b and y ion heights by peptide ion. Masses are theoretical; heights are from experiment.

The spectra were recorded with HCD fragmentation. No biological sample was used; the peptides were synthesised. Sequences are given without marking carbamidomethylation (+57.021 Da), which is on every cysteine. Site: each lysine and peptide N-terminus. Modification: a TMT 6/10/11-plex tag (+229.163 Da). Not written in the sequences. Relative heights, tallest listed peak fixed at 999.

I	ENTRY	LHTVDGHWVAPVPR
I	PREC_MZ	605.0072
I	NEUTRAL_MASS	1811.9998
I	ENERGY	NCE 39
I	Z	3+
 ProductMz  intensity        Ion
   175.119        390         y1
   240.660         40       b2++
   272.172        230         y2
   291.184        110       b3++
   343.254        270         b1
   371.240         40         y3
   398.232        120       b5++
   426.742         80       b6++
   468.293        639         y4
   480.313        280         b2
   481.272        899       y8++
   495.272        519       b7++
   539.330        759         y5
   581.361        260         b3
   588.312        140       b8++
   637.846         70       b9++
   638.398        999         y6
   667.354         40      y12++
   673.364         80      b10++
   680.429        160         b4
   795.456        470         b5
   824.478        799         y7
   852.478        609         b6
   961.537        100         y8
   989.537        140         b7
  1018.558         50         y9
  1133.585         50        y10

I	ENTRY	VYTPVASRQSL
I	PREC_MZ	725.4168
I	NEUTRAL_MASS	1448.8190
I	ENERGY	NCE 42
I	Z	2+
 ProductMz  intensity        Ion
   132.102        100         y1
   219.134         60         y2
   329.239        999         b1
   347.193         40         y3
   492.302        589         b2
   503.294         60         y4
   552.324        150       b8++
   590.326         70         y5
   593.350        759         b3
   616.353         30       b9++
   659.869         50      b10++
   661.363         90         y6
   760.431         40         y7
   789.471        280         b5
   857.484        400         y8
   860.508        130         b6
   947.540         50         b7
   958.532        110         y9
  1121.595        280        y10

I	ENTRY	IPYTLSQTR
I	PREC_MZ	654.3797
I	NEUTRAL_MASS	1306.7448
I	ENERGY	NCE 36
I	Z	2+
 ProductMz  intensity        Ion
   175.119        120         y1
   276.167         20         y2
   343.254        519         b1
   404.225         10         y3
   440.307         10         b2
   483.256         10       y8++
   491.257         30         y4
   603.370         40         b3
   604.341         40         y5
   704.418         90         b4
   705.389         80         y6
   817.502         40         b5
   868.452         60         y7
   904.534         30         b6
   965.505        999         y8
  1032.593         10         b7

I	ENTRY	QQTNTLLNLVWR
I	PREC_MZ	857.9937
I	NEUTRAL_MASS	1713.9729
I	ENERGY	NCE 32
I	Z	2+
 ProductMz  intensity        Ion
   175.119        749         y1
   358.229        999         b1
   361.198        312         y2
   460.267        125         y3
   486.287        562         b2
   573.351        125         y4
   587.335        187         b3
   687.394        187         y5
   800.478        250         y6
   802.426        437         b5
   913.562        250         y7
   915.510        562         b6
  1014.609        187         y8
  1028.594        375         b7
  1128.652        312         y9
  1142.637        437         b8
  1229.700        500        y10
  1255.721        312         b9
  1354.789        437        b10
  1357.759        749        y11

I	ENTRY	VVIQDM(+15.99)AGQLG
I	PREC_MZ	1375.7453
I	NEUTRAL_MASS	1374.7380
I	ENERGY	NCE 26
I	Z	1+
 ProductMz  intensity        Ion
   329.239        150         b1
   428.307        310         b2
   541.391        440         b3
   669.450        440         b4
   707.303         20         y7
   784.477        999         b5
   835.361         70         y8
   931.512        300         b6
   948.445         70         y9
  1002.549        440         b7
  1047.514         40        y10
  1059.571        250         b8
  1187.629        819         b9
  1300.713        879        b10

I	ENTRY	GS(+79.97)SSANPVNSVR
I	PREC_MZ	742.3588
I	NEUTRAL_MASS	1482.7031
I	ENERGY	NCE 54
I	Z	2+
 ProductMz  intensity        Ion
   175.119        999         y1
   274.187        140         y2
   287.192        430         b1
   361.219        110         y3
   454.190         40         b2
   475.262         50         y4
   574.331         40         y5
   671.383         90         y6
   813.334         50         b6

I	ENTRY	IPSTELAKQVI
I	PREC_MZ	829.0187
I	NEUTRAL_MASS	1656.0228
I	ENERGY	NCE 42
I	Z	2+
 ProductMz  intensity        Ion
   132.102         10         y1
   231.170        200         y2
   343.254        999         b1
   440.307         30         b2
   527.339         40         b3
   628.387         30         b4
   649.908         60       b8++
   713.937         50       b9++
   716.487        180         y4
   757.429        100         b5
   787.524        150         y5
   870.513         60         b6
   900.608         70         y6
   941.551         50         b7
  1029.651         20         y7
  1130.698         20         y8
  1217.730         30         y9
  1314.783        170        y10

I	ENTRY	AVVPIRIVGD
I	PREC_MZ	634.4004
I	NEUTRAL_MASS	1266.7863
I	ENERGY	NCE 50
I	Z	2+
 ProductMz  intensity        Ion
   134.045         30         y1
   191.066         40         y2
   290.135         20         y3
   301.207        589         b1
   400.276        889         b2
   433.295         60       b6++
   499.344        999         b3
   559.320         40         y5
   596.397         20         b4
   672.404         10         y6
   709.481         50         b5
   769.457         60         y7
   868.525         20         y8
   967.594         10         y9

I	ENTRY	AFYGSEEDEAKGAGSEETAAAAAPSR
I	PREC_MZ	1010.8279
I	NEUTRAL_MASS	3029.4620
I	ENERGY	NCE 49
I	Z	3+
 ProductMz  intensity        Ion
   175.119        330         y1
   262.151         30         y2
   301.207        999         b1
   359.204        190         y3
   430.241        100         y4
   448.276        470         b2
   501.278         70         y5
   572.315         50         y6
   611.339        170         b3
   643.352         50         y7
   668.361        160         b4
   714.389         50         y8
   755.393         90         b5
   815.437         60         y9
   843.425         20      b11++
   871.935         20      b12++
   884.435         80         b6
   944.480         40        y10
  1013.478         40         b7
  1128.505        110         b8
  1217.576         20        y13
  1257.547         50         b9
  1288.613         10        y14
  1328.584         20        b10
  1345.634         30        y15

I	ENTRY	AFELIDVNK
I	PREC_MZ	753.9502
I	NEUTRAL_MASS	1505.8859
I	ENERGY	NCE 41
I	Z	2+
 ProductMz  intensity        Ion
   301.207        629         b1
   376.276        280         y1
   448.276        350         b2
   490.319        300         y2
   577.318        999         b3
   589.387        370         y3
   690.402        480         b4
   704.414        220         y4
   803.486        130         b5
   817.498        100         y5
   918.513        450         b6
   930.582         60         y6
  1017.582         50         b7
  1059.625         30         y7
  1131.625         20         b8
  1206.693         30         y8

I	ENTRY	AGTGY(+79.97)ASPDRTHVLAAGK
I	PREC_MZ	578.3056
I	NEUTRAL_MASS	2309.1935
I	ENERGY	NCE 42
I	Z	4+
 ProductMz  intensity        Ion
   301.207        130         b1
   376.276        410         y1
   433.297        809         y2
   459.276        130         b3
   504.334        879         y3
   508.566        100     b12+++
   516.298        460         b4
   575.371        999         y4
   643.292        210      b10++
   688.456        310         y5
   693.816        100      b11++
   697.409         70      y11++
   759.328        260         b5
   762.346        340      b12++
   787.524         70         y6
   830.365        100         b6
   917.397        100         b7

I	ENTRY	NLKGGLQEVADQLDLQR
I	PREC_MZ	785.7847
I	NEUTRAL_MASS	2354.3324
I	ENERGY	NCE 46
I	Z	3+
 ProductMz  intensity        Ion
   175.119        819         y1
   303.178        150         y2
   344.213        699         b1
   407.781        120       b3++
   416.262        999         y3
   436.292         90       b4++
   457.297        250         b2
   464.803        390       b5++
   521.345        280       b6++
   531.289        120         y4
   585.374        490       b7++
   644.373         60         y5
   649.895        480       b8++
   699.429        110       b9++
   734.948         40      b10++
   772.431        400         y6
   792.461        110      b11++
   814.555         50         b3
   871.577         30         b4
   928.598         60         b5
   958.495         90         y8
  1041.682         30         b6
  1057.564         60         y9
  1169.741         20         b7
  1186.606         30        y10
  1298.783         20         b8
  1541.792         20        y14

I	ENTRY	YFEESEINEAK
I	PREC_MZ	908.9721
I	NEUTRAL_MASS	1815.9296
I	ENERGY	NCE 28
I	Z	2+
 ProductMz  intensity        Ion
   376.276        849         y1
   393.234        999         b1
   447.313        969         y2
   540.302        400         b2
   576.355        250         y3
   669.345        440         b3
   690.398        509         y4
   798.387        420         b4
   803.482        330         y5
   885.419        160         b5
   932.525        130         y6
  1014.462        310         b6
  1019.557        250         y7
  1127.546        190         b7
  1148.600        180         y8
  1241.589         90         b8
  1277.642        110         y9
  1370.631        120         b9
  1424.711        140        y10
  1441.668         50        b10